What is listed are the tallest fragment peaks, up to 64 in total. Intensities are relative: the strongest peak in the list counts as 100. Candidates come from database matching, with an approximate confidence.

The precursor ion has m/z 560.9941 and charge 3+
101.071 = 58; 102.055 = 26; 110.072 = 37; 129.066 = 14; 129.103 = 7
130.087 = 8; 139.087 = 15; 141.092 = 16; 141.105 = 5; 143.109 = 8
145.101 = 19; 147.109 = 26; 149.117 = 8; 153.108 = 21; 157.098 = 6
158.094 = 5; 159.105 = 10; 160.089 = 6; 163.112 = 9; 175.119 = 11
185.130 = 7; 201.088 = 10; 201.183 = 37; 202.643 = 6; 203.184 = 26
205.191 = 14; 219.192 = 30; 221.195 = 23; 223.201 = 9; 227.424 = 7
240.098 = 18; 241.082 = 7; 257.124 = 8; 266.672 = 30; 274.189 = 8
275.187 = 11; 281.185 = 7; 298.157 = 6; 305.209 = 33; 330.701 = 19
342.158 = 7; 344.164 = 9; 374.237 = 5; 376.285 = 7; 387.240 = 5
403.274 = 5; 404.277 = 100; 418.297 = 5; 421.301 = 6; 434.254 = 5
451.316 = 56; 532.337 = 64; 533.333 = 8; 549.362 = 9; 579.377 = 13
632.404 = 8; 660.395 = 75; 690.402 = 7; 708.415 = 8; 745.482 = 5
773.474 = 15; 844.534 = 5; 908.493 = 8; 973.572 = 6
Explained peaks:
y1 451.316
y2 579.377
y3 708.415
y5 908.493
b1 404.277
b2 532.337
b3 660.395
b4 773.474
b6 973.572
y3-H2O 690.402
a1 376.285
a3 632.404
a4 745.482
imm. Q 101.071
imm. E 102.055
intact tag 305.209
Possible sequences:
* (+304.21)-VQQLAEEQK(+304.21) [0.99]
Molecular formula: C59[13C]14H125N19[15N]2O23; Precursor mass error: -3.7 ppm; Intensity explained: 46%; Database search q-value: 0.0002

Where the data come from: The sample was taken from Capra hircus. The sample: strain: Anhui white goat; material: ovary; itraq mix: prepubertal and pubertal ovaries. The protein sample was treated with trypsin for digestion. MS used: Q Exactive HF.